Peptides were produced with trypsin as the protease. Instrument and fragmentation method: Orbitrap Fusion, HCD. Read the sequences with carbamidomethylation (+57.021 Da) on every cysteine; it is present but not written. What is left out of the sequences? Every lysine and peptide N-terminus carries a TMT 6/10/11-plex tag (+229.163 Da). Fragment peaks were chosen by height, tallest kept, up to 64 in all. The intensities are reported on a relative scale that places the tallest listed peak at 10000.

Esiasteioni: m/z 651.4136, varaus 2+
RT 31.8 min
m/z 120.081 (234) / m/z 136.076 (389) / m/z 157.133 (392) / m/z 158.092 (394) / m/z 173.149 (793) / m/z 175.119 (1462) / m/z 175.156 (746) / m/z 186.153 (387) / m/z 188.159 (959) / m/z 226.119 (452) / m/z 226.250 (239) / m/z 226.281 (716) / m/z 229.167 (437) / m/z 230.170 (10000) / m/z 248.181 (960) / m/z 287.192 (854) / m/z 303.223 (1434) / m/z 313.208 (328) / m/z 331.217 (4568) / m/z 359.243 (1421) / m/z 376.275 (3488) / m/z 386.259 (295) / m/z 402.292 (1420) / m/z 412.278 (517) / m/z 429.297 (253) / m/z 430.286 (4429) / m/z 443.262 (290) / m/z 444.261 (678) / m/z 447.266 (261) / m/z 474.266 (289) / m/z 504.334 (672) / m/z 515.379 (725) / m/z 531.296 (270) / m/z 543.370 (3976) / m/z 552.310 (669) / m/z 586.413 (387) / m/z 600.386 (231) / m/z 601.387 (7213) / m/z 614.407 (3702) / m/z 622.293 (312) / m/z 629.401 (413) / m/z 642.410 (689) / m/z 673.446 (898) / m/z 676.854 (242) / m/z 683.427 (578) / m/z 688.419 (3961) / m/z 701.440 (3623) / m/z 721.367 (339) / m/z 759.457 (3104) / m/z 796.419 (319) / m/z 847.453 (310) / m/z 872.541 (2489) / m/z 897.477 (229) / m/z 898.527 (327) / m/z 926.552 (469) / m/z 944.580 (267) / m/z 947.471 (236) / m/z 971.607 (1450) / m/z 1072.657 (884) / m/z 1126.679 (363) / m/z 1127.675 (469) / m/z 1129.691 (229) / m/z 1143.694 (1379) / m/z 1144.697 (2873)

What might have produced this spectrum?
TVLASPQK
P(correct): 0.99
Other possibilities: none close

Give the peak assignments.
226.119 is internal PQ | 230.170 is intact tag | 303.223 is a(1) | 331.217 is b(1) | 376.275 is y(1) | 402.292 is a(2) | 412.278 is b(2)-H2O | 430.286 is b(2) | 504.334 is y(2) | 515.379 is a(3) | 543.370 is b(3) | 586.413 is a(4) | 601.387 is y(3) | 614.407 is b(4) | 642.410 is precursor-H2O 2+ | 673.446 is a(5) | 683.427 is b(5)-H2O | 688.419 is y(4) | 701.440 is b(5) | 759.457 is y(5) | 872.541 is y(6) | 926.552 is b(7) | 971.607 is y(7)

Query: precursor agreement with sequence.
That is an error of +0.5 ppm, since the calculated m/z is 651.4133.

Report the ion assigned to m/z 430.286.
The peak at m/z 430.286 is assigned to b(2), which represents the first 2 residues (TV), charge 1+.